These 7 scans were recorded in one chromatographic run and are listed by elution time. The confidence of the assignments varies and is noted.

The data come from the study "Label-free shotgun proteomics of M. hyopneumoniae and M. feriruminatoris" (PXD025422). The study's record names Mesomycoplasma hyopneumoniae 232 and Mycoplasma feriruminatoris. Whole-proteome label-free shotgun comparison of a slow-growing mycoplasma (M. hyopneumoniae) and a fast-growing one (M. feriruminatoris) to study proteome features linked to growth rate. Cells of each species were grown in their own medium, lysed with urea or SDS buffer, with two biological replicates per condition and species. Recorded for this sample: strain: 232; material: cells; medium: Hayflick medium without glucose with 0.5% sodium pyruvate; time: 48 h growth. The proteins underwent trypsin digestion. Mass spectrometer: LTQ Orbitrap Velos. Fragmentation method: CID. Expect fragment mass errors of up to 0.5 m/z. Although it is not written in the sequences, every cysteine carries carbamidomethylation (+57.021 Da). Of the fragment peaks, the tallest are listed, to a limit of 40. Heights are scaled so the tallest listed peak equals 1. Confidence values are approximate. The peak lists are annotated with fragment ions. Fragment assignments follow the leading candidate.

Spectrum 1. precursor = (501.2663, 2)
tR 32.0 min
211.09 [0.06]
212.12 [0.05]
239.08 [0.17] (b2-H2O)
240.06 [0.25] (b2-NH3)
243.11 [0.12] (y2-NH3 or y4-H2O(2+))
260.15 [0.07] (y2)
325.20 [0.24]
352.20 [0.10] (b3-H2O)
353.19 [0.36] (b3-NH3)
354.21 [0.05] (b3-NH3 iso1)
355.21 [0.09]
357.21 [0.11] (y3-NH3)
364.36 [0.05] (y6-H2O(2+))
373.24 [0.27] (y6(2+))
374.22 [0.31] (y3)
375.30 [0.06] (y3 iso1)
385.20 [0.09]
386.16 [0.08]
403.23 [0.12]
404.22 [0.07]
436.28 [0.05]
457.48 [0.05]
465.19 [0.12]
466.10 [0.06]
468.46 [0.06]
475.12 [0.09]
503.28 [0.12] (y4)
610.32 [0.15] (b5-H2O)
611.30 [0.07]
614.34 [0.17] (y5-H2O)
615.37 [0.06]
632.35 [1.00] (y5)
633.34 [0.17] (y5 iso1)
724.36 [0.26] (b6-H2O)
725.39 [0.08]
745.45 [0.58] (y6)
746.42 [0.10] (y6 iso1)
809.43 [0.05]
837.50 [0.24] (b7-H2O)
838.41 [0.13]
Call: QQIEENLK [high, 95%]
Mods: none

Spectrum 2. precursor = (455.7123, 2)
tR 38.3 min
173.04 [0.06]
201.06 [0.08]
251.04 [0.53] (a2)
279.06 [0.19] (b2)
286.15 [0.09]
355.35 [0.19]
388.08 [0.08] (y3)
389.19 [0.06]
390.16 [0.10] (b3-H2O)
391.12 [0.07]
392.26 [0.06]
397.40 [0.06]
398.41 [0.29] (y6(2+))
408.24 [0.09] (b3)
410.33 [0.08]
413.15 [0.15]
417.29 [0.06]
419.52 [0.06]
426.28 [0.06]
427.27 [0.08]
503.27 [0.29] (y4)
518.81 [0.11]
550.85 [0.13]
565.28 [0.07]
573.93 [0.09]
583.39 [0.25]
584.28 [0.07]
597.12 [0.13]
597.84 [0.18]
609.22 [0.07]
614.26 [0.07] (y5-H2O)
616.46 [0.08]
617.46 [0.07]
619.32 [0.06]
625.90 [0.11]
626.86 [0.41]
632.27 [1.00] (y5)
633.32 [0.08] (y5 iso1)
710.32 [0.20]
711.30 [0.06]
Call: DYEDQLK [moderate, 80%]

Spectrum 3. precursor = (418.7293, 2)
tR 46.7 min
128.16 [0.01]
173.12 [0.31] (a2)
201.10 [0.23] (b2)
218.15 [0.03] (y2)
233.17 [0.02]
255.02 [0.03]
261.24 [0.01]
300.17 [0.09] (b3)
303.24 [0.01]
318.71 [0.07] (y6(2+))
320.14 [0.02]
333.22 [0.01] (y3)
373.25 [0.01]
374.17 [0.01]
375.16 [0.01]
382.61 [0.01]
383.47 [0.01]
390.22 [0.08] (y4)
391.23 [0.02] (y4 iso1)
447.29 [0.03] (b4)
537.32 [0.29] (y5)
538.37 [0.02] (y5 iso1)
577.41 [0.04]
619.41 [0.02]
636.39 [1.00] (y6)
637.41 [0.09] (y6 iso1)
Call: SIVFGDAK [very high, 98%]
Mods: none
Protein match: Uncharacterized protein (mhp438, Q600L7)

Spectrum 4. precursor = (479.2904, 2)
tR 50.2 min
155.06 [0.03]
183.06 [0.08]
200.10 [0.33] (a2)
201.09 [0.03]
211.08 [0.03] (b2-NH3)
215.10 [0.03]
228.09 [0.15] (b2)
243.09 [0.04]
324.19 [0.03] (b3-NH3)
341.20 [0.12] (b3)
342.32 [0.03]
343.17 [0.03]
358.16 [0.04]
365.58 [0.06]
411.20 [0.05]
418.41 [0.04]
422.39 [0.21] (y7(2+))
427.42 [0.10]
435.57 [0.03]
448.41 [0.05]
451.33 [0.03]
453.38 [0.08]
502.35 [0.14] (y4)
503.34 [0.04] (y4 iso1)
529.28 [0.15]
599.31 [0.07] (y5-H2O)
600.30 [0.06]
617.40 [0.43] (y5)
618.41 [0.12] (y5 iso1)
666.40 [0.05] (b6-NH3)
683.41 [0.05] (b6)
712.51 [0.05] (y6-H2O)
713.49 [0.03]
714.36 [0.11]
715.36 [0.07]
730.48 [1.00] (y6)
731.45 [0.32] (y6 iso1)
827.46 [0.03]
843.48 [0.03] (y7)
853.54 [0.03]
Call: NLLDNIKK [high, 90%]
Mods: none
Protein match: Acyl carrier protein phosphodiesterase (acpD, Q600K2)

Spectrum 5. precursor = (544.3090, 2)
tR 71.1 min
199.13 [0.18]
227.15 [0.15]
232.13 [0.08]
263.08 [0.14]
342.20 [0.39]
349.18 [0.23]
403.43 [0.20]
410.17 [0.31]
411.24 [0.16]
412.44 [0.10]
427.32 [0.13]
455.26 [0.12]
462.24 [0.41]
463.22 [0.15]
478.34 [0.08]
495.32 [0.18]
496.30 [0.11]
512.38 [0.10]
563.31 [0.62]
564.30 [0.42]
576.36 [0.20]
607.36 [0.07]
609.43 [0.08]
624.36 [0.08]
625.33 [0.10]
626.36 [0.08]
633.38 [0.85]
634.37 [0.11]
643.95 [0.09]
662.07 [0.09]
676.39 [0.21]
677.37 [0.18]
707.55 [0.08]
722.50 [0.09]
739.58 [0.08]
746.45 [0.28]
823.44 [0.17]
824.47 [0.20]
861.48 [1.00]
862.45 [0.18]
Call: unknown

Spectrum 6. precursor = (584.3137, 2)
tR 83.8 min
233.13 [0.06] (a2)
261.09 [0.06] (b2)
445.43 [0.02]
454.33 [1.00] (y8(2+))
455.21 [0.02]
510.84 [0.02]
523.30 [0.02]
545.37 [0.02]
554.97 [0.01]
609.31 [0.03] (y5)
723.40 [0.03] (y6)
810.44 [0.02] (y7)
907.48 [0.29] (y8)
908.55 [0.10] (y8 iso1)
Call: FLPSNPFFAK [very high, 98%]
Mods: none
Protein match: PDxFFG protein (mhp165, Q601N7)

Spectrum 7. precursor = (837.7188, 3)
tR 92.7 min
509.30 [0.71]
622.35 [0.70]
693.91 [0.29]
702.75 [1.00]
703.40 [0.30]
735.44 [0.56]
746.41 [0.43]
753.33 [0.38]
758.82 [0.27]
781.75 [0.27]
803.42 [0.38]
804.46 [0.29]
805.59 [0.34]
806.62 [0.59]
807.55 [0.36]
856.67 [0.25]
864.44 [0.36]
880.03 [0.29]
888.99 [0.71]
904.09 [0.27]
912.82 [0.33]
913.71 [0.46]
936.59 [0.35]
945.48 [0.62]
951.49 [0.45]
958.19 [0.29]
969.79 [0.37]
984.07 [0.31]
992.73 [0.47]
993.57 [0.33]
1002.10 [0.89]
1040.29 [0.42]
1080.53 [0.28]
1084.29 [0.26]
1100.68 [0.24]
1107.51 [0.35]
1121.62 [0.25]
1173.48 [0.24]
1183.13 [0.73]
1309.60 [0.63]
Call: unidentified